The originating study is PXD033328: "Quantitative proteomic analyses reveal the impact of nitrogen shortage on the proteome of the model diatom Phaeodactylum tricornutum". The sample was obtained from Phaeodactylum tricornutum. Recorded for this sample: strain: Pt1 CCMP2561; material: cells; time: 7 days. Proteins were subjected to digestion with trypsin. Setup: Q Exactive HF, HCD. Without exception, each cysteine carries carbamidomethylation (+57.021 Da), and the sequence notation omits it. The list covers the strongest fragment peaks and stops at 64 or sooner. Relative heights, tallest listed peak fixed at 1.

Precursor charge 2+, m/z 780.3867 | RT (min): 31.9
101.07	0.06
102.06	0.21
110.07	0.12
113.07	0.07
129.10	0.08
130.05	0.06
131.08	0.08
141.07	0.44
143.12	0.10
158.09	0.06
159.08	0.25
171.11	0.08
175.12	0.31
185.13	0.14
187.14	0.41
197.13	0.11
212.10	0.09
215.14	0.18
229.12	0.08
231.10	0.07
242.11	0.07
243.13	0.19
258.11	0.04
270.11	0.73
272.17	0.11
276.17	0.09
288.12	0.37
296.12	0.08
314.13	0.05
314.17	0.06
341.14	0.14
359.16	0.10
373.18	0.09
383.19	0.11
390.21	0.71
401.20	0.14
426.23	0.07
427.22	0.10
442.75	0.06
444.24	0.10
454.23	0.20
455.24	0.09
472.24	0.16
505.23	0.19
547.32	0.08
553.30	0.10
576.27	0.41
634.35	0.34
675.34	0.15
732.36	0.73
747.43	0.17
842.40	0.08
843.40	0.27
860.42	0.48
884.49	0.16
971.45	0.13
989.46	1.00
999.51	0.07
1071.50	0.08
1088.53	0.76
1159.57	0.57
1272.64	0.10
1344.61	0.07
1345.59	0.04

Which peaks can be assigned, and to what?
y9 at 989.46, y10 at 1088.53, b3-H2O at 270.11, y7 at 732.36, y3 at 390.21, y11 at 1159.57, y8 at 860.42, b2-H2O at 141.07, y5 at 576.27, b3 at 288.12, y1 at 175.12, y8-NH3 at 843.40, b2 at 159.08, imm E at 102.06, b5-H2O at 454.23, y4 at 505.23, EL internal at 243.13, EL-CO internal at 215.14, b5 at 472.24, y6 at 675.34, b4 at 401.20, LA internal at 185.13, y9-H2O at 971.45, b4-H2O at 383.19, a5 at 444.24, b6-H2O at 553.30, AV-CO internal at 143.12, y3-NH3 at 373.18, y2 at 276.17, y10-NH3 at 1071.50, y8-H2O at 842.40, a2 at 131.08, VE internal at 229.12, AV internal at 171.11, TE internal at 231.10, ELA internal at 314.17, imm Q at 101.07, y1-NH3 at 158.09, EQ internal at 258.11

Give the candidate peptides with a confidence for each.
GTELAVEQGVADNTR
P(correct): 99%

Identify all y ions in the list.
y1, y2, y3, y4, y5, y6, y7, y8, y9, y10 and y11.

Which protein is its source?
Methyltransferase type 11 domain-containing protein (PTTT1_LOCUS43532, A0A8J9TKD3), residues 207 to 221.